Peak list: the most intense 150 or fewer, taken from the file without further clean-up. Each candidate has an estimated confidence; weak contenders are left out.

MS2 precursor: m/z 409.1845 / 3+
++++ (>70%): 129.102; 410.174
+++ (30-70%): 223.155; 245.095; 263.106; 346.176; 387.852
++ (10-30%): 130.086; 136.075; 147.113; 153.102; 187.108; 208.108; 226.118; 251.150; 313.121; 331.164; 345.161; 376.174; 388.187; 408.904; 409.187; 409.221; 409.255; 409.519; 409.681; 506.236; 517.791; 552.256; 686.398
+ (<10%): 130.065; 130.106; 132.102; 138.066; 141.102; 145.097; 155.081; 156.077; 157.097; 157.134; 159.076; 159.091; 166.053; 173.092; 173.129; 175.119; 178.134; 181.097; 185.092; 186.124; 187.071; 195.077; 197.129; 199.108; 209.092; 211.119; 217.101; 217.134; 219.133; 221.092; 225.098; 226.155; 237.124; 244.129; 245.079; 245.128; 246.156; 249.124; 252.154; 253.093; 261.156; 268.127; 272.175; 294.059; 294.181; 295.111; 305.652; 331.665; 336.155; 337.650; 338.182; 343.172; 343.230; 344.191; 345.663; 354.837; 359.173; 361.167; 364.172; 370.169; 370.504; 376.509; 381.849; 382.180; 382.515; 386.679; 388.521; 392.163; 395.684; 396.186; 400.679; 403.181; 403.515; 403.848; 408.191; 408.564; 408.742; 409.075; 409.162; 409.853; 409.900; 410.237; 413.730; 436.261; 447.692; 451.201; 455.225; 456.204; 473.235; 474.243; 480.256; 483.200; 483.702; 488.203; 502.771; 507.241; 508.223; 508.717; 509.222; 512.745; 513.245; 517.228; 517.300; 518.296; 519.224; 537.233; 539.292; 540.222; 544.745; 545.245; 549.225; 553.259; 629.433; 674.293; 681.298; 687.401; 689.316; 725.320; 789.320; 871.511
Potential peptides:
- HLWDHEM(ox)NK 0.99
Elemental formula: C53H76N16O16S; Theoretical neutral mass: 1224.5346 Da; Backbone bonds with an ion: 7 of 8; Protein: Exostosin-2 (EXT2, Q93063); Location: 571-579; Measured neutral mass: 1224.532 Da; Residues the ladder does not order: E6-M7
Fragment assignments: 129.10: y1-H2O, 130.09: y1-NH3, 130.11: y1-H2O isotope, 147.11: y1, 159.09: imm(W), 223.16: a2, 244.13: y2-NH3, 251.15: b2, 252.15: b2 isotope, 261.16: y2, 305.65: y5-CH4SO²⁺, 336.16: b5-H2O²⁺, 337.65: y5²⁺, 344.19: y3-CH4SO, 345.16: b5²⁺, 345.66: b5²⁺ isotope, 387.85: parent-CH4SO³⁺, 388.19: parent-CH4SO³⁺ isotope, 388.52: parent-CH4SO³⁺ 2nd isotope, 400.68: b6-H2O²⁺, 403.18: parent-H2O³⁺, 409.19: parent³⁺, 409.52: parent³⁺ isotope, 409.85: parent³⁺ 2nd isotope, 456.20: y7-CH4SO²⁺, 473.24: y4-CH4SO, 474.24: y4-CH4SO isotope, 483.20: b7²⁺, 483.70: b7²⁺ isotope, 488.20: y7²⁺, 512.75: y8-CH4SO²⁺, 513.25: y8-CH4SO²⁺ isotope, 519.22: y4-H2O, 537.23: y4, 540.22: b8²⁺, 544.75: y8²⁺, 545.25: y8²⁺ isotope, 552.26: b4, 553.26: b4 isotope, 674.29: y5, 689.32: b5, 725.32: y6-CH4SO, 789.32: y6

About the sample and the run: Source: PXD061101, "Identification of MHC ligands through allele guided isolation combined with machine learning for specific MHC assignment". organism=Homo sapiens. The sample: strain: LP-1; material: cell line MHC class I immunopeptides; extract: 50% acetonitrile C18 elution. The analysis was done without digesting the sample with a protease. MS2 spectra: HCD, acquired on Q Exactive.